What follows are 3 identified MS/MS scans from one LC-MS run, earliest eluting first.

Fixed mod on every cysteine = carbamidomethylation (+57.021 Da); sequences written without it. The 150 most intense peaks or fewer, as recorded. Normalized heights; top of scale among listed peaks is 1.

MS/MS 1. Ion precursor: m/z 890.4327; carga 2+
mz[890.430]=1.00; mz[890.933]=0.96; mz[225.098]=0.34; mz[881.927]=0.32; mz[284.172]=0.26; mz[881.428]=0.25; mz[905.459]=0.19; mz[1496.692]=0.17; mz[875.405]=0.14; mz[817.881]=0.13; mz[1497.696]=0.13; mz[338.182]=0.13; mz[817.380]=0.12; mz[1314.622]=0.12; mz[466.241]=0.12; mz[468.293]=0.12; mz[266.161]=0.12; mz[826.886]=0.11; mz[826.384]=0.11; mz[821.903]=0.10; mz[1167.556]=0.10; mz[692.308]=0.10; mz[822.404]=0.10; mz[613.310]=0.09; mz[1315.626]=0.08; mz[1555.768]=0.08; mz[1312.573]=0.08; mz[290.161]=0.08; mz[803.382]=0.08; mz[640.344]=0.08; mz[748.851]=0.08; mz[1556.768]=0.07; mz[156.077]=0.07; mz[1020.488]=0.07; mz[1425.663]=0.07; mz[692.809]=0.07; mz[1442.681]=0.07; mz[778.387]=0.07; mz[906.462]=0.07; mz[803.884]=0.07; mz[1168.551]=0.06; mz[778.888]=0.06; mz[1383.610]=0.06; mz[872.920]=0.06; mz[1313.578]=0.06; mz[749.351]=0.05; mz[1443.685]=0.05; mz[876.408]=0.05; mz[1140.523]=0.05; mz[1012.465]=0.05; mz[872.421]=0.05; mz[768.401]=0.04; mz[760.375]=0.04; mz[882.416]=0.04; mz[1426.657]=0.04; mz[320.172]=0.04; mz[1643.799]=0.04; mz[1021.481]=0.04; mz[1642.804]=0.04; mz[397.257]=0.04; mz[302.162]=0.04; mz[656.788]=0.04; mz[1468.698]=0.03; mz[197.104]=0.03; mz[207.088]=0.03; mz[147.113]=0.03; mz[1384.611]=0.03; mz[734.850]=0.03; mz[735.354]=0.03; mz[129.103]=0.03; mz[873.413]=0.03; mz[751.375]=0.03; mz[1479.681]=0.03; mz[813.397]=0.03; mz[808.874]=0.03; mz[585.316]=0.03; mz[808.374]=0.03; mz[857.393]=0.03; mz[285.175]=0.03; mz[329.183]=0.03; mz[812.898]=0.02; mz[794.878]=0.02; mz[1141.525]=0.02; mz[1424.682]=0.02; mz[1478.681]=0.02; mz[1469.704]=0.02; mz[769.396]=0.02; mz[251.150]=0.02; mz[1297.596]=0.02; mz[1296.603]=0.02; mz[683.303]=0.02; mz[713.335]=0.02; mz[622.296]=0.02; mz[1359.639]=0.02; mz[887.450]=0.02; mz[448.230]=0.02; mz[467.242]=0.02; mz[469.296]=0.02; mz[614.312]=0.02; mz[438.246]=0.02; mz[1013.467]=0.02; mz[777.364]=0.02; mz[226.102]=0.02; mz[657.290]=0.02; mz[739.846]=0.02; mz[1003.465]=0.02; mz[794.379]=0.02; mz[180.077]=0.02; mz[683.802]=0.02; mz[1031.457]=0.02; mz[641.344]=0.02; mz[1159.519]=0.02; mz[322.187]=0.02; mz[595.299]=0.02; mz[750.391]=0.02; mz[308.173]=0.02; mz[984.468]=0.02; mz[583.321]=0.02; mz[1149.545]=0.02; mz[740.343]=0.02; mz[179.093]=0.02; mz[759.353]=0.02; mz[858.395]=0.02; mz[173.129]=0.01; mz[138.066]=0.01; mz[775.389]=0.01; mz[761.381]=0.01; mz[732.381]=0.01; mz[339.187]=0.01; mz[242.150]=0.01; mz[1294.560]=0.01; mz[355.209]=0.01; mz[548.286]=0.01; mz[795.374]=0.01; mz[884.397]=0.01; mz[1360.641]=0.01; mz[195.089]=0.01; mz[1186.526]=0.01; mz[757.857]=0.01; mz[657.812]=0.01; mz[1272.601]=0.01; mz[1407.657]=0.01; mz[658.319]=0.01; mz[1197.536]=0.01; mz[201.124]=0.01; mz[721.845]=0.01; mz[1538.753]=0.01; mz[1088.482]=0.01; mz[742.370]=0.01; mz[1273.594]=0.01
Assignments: y1 +K at 147.113, y2 +H at 284.172, y3 +L at 397.257, y4 +A at 468.293, y5 +D at 583.321, y6 +G at 640.344, y7 +Q at 768.401, y8 +H at 905.459, y9 +D at 1020.488, y10 +F at 1167.556, y11 +F at 1314.622, y11++ at 657.812, y12 +Q at 1442.681, y12++ at 721.845, y13 +I at 1555.768, y13++ at 778.387, y14 +S at 1642.804, y14++ at 821.903, b2 +HS at 225.098, b3 +I at 338.182, b4 +Q at 466.241, b5 +F at 613.310, b6 +F at 760.375, b7 +D at 875.405, b8 +H at 1012.465, b9 +Q at 1140.523, b10 +G at 1197.536, b11 +D at 1312.573, b11++ at 656.788, b12 +A at 1383.610, b12++ at 692.308, b13 +L at 1496.692, b13++ at 748.851, b14++ +H at 817.380, y1-H2O at 129.103, y2-H2O at 266.161, y7-H2O at 750.391, y7-NH3 at 751.375, y8-H2O at 887.450, y9-NH3 at 1003.465, y10-H2O at 1149.545, y11-H2O at 1296.603, y11-NH3 at 1297.596, y12-H2O at 1424.682, y12-NH3 at 1425.663, y12-NH3++ at 713.335, y13-NH3 at 1538.753, y14-H2O++ at 812.898, y14-NH3++ at 813.397, b2-H2O at 207.088, b3-H2O at 320.172, b4-H2O at 448.230, b5-H2O at 595.299, b6-H2O at 742.370, b7-H2O at 857.393, b11-H2O at 1294.560, b12-H2O++ at 683.303, b13-H2O at 1478.681, b13-H2O++ at 739.846, b14-H2O++ at 808.374, a2 at 197.104, a4 at 438.246, a5 at 585.316, a6 at 732.381, a8 at 984.468, a13 at 1468.698, precursor-H2O++ at 881.428, precursor-NH3++ at 881.927, precursor++ at 890.430, internal-SI-CO at 173.129, internal-SI at 201.124, internal-IQ at 242.150, internal-LH at 251.150, internal-ALH at 322.187, internal-SIQ at 329.183, b2 isotope at 226.102, y2 isotope at 285.175, b3 isotope at 339.187, b4 isotope at 467.242, y4 isotope at 469.296, b5 isotope at 614.312, y6 isotope at 641.344, b11++ isotope at 657.290, y11++ isotope at 658.319, b12-H2O++ isotope at 683.802, b12++ isotope at 692.809, b13-H2O++ isotope at 740.343, b13++ isotope at 749.351, b6 isotope at 761.381, y7 isotope at 769.396, y13++ isotope at 778.888, b14-H2O++ isotope at 808.874, b14++ isotope at 817.881, y14++ isotope at 822.404, b7-H2O isotope at 858.395, b7 isotope at 876.408, precursor-NH3++ isotope at 882.416, precursor++ isotope at 890.933, y8 isotope at 906.462, b8 isotope at 1013.467, y9 isotope at 1021.481, b9 isotope at 1141.525, y10 isotope at 1168.551, b11 isotope at 1313.578, y11 isotope at 1315.626, b12 isotope at 1384.611, y12-NH3 isotope at 1426.657, y12 isotope at 1443.685, a13 isotope at 1469.704, b13-H2O isotope at 1479.681, b13 isotope at 1497.696, y13 isotope at 1556.768, y14 isotope at 1643.799
Putative IDs:
- HSIQFFDHQGDALHK: 99%
PTMs: none
Error: +1.1 ppm
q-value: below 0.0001

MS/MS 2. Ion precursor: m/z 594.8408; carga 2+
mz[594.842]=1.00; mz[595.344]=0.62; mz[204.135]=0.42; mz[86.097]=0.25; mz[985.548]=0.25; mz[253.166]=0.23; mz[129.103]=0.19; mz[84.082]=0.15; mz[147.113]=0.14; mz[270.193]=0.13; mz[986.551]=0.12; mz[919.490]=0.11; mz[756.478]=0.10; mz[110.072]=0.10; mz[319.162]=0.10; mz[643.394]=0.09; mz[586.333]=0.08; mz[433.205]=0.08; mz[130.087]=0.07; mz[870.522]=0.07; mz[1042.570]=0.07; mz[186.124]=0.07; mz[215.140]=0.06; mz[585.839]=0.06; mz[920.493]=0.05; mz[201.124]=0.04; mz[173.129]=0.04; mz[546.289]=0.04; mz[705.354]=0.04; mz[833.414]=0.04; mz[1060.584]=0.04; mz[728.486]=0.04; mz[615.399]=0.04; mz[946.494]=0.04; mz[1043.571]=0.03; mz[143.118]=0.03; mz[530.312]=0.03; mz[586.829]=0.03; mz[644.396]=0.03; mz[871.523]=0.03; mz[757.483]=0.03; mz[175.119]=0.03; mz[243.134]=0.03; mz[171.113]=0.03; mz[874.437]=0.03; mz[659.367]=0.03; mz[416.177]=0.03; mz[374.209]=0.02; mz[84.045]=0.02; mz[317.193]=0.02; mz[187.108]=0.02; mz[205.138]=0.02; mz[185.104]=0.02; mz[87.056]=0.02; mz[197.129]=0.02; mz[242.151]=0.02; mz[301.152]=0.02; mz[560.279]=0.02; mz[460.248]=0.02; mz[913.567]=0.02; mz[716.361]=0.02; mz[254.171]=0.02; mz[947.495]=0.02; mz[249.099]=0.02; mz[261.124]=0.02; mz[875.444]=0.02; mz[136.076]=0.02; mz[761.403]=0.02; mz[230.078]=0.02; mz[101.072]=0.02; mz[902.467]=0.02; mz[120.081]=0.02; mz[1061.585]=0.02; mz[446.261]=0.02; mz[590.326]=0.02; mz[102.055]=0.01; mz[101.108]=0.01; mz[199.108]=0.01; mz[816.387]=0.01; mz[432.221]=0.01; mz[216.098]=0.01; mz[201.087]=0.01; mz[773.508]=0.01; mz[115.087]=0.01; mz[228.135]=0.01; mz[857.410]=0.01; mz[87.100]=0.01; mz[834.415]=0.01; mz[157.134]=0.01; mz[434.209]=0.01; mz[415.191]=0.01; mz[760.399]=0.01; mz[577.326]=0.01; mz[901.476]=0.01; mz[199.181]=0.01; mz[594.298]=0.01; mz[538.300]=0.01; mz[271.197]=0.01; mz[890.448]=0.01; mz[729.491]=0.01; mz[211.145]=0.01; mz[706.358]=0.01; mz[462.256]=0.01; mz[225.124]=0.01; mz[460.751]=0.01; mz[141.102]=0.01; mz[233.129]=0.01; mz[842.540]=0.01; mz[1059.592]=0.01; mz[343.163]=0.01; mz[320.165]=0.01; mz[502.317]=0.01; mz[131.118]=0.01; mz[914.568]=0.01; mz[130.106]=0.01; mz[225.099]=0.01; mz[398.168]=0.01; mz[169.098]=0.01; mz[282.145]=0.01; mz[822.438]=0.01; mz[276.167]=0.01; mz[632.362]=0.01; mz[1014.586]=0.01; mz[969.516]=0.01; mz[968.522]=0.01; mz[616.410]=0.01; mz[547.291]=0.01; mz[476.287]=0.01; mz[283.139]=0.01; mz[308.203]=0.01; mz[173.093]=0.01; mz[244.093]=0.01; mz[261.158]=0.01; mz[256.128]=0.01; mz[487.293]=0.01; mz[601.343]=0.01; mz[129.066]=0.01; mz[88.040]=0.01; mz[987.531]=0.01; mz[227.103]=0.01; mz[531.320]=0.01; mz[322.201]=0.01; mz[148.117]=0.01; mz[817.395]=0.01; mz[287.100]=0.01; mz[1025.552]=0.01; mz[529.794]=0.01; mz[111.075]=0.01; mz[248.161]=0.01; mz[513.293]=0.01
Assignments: y1 +K at 147.113, y2 +G at 204.135, y3 +D at 319.162, y4 +N at 433.205, y5 +L at 546.289, y6 +L at 659.367, y7 +Y at 822.438, y8 +P at 919.490, y8++ at 460.248, y9++ +R at 538.300, b2 +IR at 270.193, b4 +PY at 530.312, b5 +L at 643.394, b5++ at 322.201, b6 +L at 756.478, b7 +N at 870.522, b8 +D at 985.548, b9 +G at 1042.570, y1-H2O at 129.103, y1-NH3 at 130.087, y2-H2O at 186.124, y2-NH3 at 187.108, y3-H2O at 301.152, y4-H2O at 415.191, y4-NH3 at 416.177, y8-H2O at 901.476, y8-NH3 at 902.467, b2-NH3 at 253.166, b8-NH3 at 968.522, b9-NH3 at 1025.552, a4 at 502.317, a5 at 615.399, a6 at 728.486, a9 at 1014.586, precursor-H2O++ at 585.839, precursor-NH3++ at 586.333, precursor++ at 594.842, internal-LN at 228.135, internal-ND at 230.078, internal-PY-CO at 233.129, internal-PY at 261.124, internal-NDG at 287.100, internal-LND at 343.163, internal-PYL at 374.209, internal-PYLL at 487.293, internal-PYLLN at 601.343, internal-PYLLND at 716.361, immonium K-NH3 at 84.082, immonium L/I at 86.097, immonium N at 87.056, immonium D at 88.040, immonium K at 101.108, immonium Y at 136.076, immonium L/I isotope at 87.100, y1-H2O isotope at 130.106, y1 isotope at 148.117, y2 isotope at 205.138, b2-NH3 isotope at 254.171, b2 isotope at 271.197, y3 isotope at 320.165, y4 isotope at 434.209, y8++ isotope at 460.751, b4 isotope at 531.320, y5 isotope at 547.291, precursor-NH3++ isotope at 586.829, precursor++ isotope at 595.344, a5 isotope at 616.410, b5 isotope at 644.396, a6 isotope at 729.491, b6 isotope at 757.483, b7 isotope at 871.523, y8 isotope at 920.493, b8-NH3 isotope at 969.516, b8 isotope at 986.551, b9 isotope at 1043.571
Putative IDs:
- IRPYLLNDGK: 99%
PTMs: none
Error: +0.7 ppm
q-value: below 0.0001

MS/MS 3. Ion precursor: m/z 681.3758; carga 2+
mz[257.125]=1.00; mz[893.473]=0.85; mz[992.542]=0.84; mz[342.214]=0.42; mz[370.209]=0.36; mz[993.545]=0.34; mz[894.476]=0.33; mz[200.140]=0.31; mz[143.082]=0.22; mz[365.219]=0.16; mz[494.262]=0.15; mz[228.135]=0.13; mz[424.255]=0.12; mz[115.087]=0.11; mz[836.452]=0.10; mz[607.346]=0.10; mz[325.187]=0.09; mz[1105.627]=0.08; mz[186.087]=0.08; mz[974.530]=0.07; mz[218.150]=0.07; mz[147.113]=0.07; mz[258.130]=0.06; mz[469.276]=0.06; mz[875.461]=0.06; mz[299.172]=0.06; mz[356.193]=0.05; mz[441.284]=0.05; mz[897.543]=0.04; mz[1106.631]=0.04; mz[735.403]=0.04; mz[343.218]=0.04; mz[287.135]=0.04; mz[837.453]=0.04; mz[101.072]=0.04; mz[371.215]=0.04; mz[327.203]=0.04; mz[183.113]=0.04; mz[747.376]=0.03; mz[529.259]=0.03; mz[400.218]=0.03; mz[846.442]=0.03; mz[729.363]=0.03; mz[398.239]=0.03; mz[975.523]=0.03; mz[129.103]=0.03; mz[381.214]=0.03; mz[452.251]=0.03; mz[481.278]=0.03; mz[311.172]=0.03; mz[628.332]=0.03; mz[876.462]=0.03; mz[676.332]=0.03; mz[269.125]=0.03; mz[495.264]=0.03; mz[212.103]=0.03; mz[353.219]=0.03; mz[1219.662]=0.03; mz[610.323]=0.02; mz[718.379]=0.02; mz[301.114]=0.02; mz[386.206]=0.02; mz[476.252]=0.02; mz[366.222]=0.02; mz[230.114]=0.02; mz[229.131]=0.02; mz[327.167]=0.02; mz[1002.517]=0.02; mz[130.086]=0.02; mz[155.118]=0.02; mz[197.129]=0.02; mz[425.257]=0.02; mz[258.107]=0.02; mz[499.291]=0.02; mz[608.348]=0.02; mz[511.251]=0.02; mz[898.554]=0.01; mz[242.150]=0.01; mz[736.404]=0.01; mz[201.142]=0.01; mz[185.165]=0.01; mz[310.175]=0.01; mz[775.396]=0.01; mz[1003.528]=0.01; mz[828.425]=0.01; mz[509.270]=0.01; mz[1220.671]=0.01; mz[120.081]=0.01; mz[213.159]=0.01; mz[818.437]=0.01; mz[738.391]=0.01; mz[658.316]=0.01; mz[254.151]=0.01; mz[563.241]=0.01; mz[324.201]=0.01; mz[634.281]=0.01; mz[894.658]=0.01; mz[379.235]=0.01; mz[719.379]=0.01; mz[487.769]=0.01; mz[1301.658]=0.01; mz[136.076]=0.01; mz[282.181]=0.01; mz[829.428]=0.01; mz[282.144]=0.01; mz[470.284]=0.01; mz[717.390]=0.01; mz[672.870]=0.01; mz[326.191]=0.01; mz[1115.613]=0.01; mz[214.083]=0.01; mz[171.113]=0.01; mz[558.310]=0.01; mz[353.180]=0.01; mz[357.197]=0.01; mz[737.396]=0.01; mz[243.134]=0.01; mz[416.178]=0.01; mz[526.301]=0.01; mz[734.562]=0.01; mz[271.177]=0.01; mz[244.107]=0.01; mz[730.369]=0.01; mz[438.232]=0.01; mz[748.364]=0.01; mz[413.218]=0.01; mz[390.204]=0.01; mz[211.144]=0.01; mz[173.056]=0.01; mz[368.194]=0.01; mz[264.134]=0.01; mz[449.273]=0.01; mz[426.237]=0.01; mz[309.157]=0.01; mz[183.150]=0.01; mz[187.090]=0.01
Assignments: y1 +K at 147.113, y2 +A at 218.150, y3 +F at 365.219, y4 +E at 494.262, y5 +I at 607.346, y6 +Q at 735.403, y7 +T at 836.452, y8 +G at 893.473, y9 +V at 992.542, y10 +I at 1105.627, y11 +N at 1219.662, b2 +AA at 143.082, b3 +N at 257.125, b4 +I at 370.209, b5 +V at 469.276, b6 +G at 526.301, y1-H2O at 129.103, y1-NH3 at 130.086, y2-H2O at 200.140, y4-H2O at 476.252, y6-H2O at 717.390, y6-NH3 at 718.379, y7-H2O at 818.437, y8-H2O at 875.461, y8-H2O++ at 438.232, y9-H2O at 974.530, y9-H2O++ at 487.769, b4-NH3 at 353.180, b5-NH3 at 452.251, b6-NH3 at 509.270, b8-H2O at 737.396, a2 at 115.087, a3 at 229.131, a4 at 342.214, a5 at 441.284, internal-IV-CO at 185.165, internal-AN at 186.087, internal-TQ-H2O at 212.103, internal-IV at 213.159, internal-NI at 228.135, internal-TQ at 230.114, internal-QI at 242.150, internal-IE at 243.134, internal-GTQ-H2O at 269.125, internal-GTQ at 287.135, internal-ANI at 299.172, internal-NIV at 327.203, internal-VGTQ at 386.206, internal-IEF at 390.204, internal-ANIV at 398.239, internal-GTQI at 400.218, immonium Q at 101.072, immonium F at 120.081, internal-AN isotope at 187.090, y2-H2O isotope at 201.142, b3 isotope at 258.130, a4 isotope at 343.218, y3 isotope at 366.222, b4 isotope at 371.215, b5 isotope at 470.284, y4 isotope at 495.264, y5 isotope at 608.348, y6-NH3 isotope at 719.379, y6 isotope at 736.404, y7 isotope at 837.453, y8-H2O isotope at 876.462, y8 isotope at 894.476, y9-H2O isotope at 975.523, y9 isotope at 993.545, y10 isotope at 1106.631, y11 isotope at 1220.671
Putative IDs:
- AANIVGTQIEFAK: 99%
PTMs: none
Error: +1.5 ppm
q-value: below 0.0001

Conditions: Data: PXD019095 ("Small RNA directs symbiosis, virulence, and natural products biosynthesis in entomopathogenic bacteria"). The sample comes from Photorhabdus laumondii. The study examines how the Hfq-dependent small RNA ArcZ controls specialized metabolite production in entomopathogenic bacteria by base-pairing with the mRNA of the repressor HexA. Label-free proteomics of bacterial cell pellets was used alongside transcriptomics to describe the regulon. The proteins were cleaved with trypsin. Recorded on Q Exactive.